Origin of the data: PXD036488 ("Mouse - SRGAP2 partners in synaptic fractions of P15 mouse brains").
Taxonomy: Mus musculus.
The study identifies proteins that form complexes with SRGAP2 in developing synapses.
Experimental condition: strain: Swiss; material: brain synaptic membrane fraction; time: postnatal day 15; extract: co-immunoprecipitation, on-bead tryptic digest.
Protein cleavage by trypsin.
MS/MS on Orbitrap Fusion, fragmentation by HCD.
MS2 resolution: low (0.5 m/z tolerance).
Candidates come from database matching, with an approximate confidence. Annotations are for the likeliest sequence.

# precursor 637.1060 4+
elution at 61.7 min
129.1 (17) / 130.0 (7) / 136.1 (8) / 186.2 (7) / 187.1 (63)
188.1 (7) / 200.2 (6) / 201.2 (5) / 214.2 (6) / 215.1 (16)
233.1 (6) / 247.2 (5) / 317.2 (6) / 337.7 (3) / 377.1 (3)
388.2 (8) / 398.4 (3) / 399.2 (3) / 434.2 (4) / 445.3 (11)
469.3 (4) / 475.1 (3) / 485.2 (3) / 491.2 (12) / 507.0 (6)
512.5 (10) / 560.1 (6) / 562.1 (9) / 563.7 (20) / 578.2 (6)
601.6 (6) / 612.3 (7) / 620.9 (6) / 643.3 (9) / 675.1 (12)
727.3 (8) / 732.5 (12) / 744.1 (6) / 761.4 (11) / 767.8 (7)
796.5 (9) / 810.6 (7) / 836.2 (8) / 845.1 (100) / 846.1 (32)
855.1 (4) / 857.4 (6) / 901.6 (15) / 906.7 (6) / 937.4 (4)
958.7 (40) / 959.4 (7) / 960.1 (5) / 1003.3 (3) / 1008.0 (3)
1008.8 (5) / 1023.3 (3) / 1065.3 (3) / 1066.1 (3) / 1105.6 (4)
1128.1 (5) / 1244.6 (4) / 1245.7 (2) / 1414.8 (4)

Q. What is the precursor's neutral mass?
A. (m/z − 1.00728) × 4 = 2544.395 Da.

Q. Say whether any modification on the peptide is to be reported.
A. Modifications to report: none.

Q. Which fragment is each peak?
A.
129.1  y1-H2O
136.1  imm. Y
187.1  a2
215.1  b2
399.2  b4-H2O
445.3  y4
563.7  y15+++
612.3  b6-H2O
727.3  b7-NH3
732.5  y13++
744.1  b7
845.1  y15++
857.4  b8
901.6  y16++
958.7  y17++
1008.0  y18++

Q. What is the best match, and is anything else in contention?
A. TLSDNVNLPQGVRTIYTIDGLKK
Certainty: 0.99